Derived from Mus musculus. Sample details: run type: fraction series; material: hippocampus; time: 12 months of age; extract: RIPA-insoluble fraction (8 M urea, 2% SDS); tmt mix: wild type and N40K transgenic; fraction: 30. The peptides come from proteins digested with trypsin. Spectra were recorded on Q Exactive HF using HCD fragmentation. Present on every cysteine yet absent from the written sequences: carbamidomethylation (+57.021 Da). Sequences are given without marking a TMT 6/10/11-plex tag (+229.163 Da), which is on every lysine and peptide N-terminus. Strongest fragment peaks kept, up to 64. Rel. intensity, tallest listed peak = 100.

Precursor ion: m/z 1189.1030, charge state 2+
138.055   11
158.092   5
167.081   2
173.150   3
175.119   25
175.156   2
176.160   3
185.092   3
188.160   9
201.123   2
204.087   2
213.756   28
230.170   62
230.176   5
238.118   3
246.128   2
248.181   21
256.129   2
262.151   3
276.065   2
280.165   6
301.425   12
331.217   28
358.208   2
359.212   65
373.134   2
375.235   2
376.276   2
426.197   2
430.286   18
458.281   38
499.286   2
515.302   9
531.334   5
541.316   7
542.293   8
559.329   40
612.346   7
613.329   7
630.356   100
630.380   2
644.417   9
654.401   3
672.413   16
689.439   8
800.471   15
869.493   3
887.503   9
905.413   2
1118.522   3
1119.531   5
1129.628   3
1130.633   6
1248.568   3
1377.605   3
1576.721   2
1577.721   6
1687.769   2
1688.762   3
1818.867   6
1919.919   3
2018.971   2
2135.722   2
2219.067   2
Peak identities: y1 175.119; y2 262.151; y3 375.235; y6 630.356; y8 905.413; y12 1377.605; y14 1577.721; y18 2018.971; b1 359.212; b2 458.281; b3 559.329; b4 672.413; b5 800.471; b6 887.503; b8 1129.628; b14 1818.867; y1-NH3 158.092; y3-NH3 358.208; y5-NH3 542.293; y6-H2O 612.346; y6-NH3 613.329; y15-H2O 1687.769; b3-H2O 541.316; b4-H2O 654.401; b6-H2O 869.493; a1 331.217; a2 430.286; a3 531.334; a4 644.417; int PS-H2O 167.081; int PS 185.092; int VT 201.123; int APS-H2O 238.118; int APS 256.129; int CD 276.065; intact tag 230.170; y15-H2O iso1 1688.762
Candidates:
1. EVTLQSLEEN(+0.98)VCDAPSLSR: tentative, 40%
2. EVTLQSLEENVCDAPSLSR with an M+1 precursor: doubtful, 5%
Measured neutral mass: 2376.191 Da